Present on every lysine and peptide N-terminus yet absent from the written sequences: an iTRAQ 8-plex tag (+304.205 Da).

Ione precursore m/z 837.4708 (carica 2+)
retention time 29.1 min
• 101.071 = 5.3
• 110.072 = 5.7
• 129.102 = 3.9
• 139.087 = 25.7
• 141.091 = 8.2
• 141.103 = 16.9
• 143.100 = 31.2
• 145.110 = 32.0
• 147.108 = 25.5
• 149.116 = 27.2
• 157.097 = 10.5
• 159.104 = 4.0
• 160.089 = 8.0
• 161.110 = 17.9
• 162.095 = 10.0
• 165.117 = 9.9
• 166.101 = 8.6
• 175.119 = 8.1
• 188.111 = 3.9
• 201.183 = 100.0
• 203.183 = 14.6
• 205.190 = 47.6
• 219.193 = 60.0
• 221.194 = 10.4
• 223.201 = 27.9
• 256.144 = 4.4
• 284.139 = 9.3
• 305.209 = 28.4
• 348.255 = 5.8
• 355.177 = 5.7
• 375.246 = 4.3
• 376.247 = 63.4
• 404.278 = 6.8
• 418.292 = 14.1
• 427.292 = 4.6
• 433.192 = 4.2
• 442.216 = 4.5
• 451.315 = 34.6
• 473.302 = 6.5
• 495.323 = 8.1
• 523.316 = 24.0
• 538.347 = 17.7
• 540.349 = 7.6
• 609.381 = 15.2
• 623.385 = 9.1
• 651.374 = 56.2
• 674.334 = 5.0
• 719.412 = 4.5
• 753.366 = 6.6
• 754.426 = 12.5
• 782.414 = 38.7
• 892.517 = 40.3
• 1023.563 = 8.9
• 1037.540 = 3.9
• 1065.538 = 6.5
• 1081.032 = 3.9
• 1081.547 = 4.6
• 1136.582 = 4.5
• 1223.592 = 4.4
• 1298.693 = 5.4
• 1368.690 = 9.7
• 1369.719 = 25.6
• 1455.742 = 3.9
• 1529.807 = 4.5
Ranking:
1) AFQMPWASK (99%)
Mods: only the fixed ones
Molecular formula: C64[13C]14H120N18[15N]2O18S
Mass error: +3.0 ppm
Matched intensity: 36%
Protein match: aldose reductase (A0A3Q1EZ34)
Location: 298-306
Species: Acanthochromis polyacanthus
Residues whose order the peaks leave open: P5-W6
Fragment assignments: 101.071 immonium Q, 305.209 intact tag, 348.255 a1, 355.177 internal PWA, 376.247 b1, 451.315 y1, 495.323 a2, 523.316 b2, 538.347 y2, 609.381 y3, 623.385 a3, 651.374 b3, 782.414 b4, 892.517 y5, 1023.563 y6, 1065.538 b6, 1136.582 b7, 1298.693 y8

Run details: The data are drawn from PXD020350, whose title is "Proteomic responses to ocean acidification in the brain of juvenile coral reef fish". In terms of species, the sample is from Acanthochromis polyacanthus. The sample: material: whole brain; time: juvenile, 5 weeks old; extract: protein, tryptic peptides, SCX fractionated; mixed channels: control and elevated CO2 (short-term, long-term, inter-generational) for sensitive and tolerant parental phenotypes. Proteins were proteolysed with trypsin. Recorded on Q Exactive HF.